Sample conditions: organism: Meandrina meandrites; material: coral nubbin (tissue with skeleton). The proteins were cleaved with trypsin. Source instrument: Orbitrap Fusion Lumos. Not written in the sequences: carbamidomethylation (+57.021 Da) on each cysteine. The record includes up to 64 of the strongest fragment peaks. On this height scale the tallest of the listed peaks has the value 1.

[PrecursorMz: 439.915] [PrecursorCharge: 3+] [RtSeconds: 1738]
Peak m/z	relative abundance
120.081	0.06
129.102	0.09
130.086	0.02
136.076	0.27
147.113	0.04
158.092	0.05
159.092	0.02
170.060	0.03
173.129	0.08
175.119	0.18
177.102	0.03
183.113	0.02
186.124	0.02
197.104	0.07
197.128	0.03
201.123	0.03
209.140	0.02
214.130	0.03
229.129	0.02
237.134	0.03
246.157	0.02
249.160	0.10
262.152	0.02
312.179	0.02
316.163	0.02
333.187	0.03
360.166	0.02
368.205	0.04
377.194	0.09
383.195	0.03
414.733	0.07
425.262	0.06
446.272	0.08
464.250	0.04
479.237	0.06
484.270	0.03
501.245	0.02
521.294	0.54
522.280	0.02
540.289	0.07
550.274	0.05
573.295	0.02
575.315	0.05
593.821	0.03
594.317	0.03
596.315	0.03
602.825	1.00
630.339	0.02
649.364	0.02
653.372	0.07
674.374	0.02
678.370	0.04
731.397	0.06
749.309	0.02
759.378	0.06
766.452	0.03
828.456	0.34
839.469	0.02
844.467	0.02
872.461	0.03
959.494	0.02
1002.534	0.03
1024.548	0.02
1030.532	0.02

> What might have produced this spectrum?
IYGRPGVELSAR 0.99

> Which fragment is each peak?
y1: 175.119
y2: 246.157
y3: 333.187
y4: 446.272
y5: 575.315
y8: 828.456
y8^2+: 414.733
y10^2+: 521.294
y11^2+: 602.825
b8: 872.461
y1-NH3: 158.092
y2-NH3: 229.129
y10-NH3: 1024.548
y11-H2O^2+: 593.821
y11-NH3^2+: 594.317
b3-H2O: 316.163
b9-H2O^2+: 484.270
a2: 249.160
a8: 844.467
internal LS-CO: 173.129
internal LS-H2O: 183.113
internal LS: 201.123
internal GR: 214.130
internal GRPG: 368.205
internal YGR: 377.194
internal PGVE: 383.195
imm. Y: 136.076